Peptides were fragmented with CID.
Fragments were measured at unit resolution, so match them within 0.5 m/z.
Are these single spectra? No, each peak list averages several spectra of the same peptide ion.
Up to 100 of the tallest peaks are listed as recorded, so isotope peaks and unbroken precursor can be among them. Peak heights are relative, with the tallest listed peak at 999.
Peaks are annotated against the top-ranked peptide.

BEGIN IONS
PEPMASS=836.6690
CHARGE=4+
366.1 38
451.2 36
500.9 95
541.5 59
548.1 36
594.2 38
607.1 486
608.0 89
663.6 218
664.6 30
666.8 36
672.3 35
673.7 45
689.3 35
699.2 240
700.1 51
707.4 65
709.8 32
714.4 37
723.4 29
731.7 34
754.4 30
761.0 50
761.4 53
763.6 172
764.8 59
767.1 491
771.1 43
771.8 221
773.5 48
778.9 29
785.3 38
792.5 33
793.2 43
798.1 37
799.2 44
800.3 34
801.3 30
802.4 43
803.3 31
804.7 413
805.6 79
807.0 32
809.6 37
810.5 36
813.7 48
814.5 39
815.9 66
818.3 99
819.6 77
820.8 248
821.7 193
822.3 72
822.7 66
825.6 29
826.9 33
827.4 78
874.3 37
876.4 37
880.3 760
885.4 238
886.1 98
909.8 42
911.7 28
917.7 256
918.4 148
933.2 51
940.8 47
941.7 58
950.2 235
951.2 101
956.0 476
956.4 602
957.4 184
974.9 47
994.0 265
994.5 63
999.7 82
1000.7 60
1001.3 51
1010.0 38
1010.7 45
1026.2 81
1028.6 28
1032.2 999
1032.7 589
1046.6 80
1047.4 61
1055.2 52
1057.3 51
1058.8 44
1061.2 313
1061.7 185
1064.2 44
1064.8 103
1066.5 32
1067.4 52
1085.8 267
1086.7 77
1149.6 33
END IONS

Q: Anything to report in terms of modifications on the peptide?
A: No reportable modification.

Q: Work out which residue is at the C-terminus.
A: R, that is, arginine.

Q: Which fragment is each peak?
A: {"500.9": "y(8)^2+", "607.1": "y(10)^2+", "663.6": "y(11)^2+", "763.6": "y(13)^2+", "820.8": "y(14)^2+", "885.4": "y(15)^2+", "950.2": "y(16)^2+", "999.7": "y(17)^2+", "1085.8": "y(19)^2+", "767.1": "y(20)^3+", "804.7": "y(21)^3+", "917.7": "y(24)^3+", "956.0": "y(25)^3+", "1032.2": "y(27)^3+", "1061.2": "y(28)^3+", "366.1": "b(3)", "594.2": "b(5)", "707.4": "b(6)", "1046.6": "b(9)", "699.2": "y(12)^2+ or y(18)-18^3+", "1047.4": "b(9) iso1"}

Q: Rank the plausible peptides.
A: YSDIDIILLKGDVEEDEAIPDSEQDIRPR
Chance of being right: 99%
Competing matches: none found